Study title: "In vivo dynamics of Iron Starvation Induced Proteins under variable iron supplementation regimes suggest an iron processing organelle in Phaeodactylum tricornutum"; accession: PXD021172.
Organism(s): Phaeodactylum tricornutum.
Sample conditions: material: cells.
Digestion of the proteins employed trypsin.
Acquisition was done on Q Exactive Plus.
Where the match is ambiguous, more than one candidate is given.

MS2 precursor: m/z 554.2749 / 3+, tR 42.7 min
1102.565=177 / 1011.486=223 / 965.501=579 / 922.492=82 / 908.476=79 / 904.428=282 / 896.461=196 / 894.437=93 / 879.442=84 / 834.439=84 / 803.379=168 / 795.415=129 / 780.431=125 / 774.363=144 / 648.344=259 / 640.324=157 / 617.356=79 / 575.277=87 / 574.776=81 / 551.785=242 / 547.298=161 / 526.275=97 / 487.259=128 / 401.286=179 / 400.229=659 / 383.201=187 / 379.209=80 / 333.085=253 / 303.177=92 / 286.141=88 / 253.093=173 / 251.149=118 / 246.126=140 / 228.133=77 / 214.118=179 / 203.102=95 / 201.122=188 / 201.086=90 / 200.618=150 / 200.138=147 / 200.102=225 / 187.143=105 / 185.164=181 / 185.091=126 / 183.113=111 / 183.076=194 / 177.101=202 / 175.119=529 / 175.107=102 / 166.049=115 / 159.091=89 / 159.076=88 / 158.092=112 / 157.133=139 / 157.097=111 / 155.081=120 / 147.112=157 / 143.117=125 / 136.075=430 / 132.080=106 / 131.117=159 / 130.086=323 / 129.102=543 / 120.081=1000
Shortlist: unidentified